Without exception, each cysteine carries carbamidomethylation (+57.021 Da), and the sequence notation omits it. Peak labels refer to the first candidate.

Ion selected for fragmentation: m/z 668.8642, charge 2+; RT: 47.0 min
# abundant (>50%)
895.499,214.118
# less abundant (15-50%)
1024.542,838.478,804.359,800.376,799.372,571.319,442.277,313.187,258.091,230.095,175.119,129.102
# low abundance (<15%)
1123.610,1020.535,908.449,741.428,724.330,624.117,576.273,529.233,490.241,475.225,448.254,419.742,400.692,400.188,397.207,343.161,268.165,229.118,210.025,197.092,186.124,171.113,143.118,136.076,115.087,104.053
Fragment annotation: 175.12 y1 +R | 442.28 y4 +PGI | 571.32 y5 +E | 741.43 y7 +GI | 838.48 y8 +P | 419.74 y8^2 | 895.50 y9 +G | 448.25 y9^2 | 1024.54 y10 +E | 1123.61 y11 +V | 214.12 b2 +VN | 313.19 b3 +V | 197.09 b2-17 | 186.12 a2 | 143.12 int(GI-28) | 171.11 int(GI) | 229.12 int(VE) | 268.17 int(PGI) | 343.16 int(NVE) | 397.21 int(PGIE)
Best candidate: VNVEGPGIEPGIR, 99%
Formula: C58H97N17O19 | Explained intensity: 60% | Bonds covered: 8 of 12 | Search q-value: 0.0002 | Protein match: Calponin-homology (CH) domain-containing protein (PLOB_00019241, A0ABN8RDG1) | Position in protein: 1035-1047 | Organism: Porites lobata

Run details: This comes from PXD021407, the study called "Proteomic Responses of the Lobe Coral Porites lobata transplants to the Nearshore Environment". Species sampled: Porites lobata. Conditions of this sample: material: coral fragment; extract: host S9 post-mitochondrial protein fraction, tryptic digest. Proteolysis: trypsin. The fragmentation method was HCD, and the measurements were made on Q Exactive.